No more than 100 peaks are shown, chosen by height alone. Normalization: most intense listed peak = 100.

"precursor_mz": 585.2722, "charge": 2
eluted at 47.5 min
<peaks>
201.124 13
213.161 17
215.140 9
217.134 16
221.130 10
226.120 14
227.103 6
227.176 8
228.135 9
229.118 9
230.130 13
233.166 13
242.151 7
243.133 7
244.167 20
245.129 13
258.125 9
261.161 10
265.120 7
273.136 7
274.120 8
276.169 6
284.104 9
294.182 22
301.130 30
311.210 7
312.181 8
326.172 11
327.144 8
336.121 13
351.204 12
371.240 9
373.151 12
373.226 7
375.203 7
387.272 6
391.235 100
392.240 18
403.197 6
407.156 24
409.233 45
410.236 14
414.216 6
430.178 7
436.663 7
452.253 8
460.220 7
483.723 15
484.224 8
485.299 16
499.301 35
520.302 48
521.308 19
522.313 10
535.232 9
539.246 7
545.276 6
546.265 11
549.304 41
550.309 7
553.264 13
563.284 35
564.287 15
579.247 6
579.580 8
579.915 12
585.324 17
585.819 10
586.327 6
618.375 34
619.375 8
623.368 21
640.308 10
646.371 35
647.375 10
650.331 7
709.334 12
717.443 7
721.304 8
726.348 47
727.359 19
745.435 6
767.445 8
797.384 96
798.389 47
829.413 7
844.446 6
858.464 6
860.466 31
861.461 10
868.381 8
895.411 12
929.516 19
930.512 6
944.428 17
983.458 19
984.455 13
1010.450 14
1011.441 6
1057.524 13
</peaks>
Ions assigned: 391.235 -> y3+; 797.384 -> y6+; 798.389 -> y6+ 13C; 726.348 -> y5+; 563.284 -> y4+; 407.156 -> int AYD(+57.02); 294.182 -> y2+; 983.458 -> y7+; 392.240 -> y3+ 13C; 564.287 -> y4+ 13C; 483.723 -> y7-NH3++; 984.455 -> y7+ 13C; 373.151 -> b3+; 484.224 -> y7-NH3++ 13C; 373.226 -> y3-H2O+; 276.169 -> y2-H2O+; 545.276 -> y4-H2O+
Best match: DAWAYD(+57.02)PFK
Match confidence: probable
Modifications: carbamidomethylation on D6
Calculated monoisotopic mass: 1168.5189 Da
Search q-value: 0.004

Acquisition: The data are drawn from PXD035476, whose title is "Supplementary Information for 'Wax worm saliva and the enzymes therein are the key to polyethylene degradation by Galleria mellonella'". Organism(s): Galleria mellonella. Proteolysis: trypsin. Instrument | Q Exactive HF.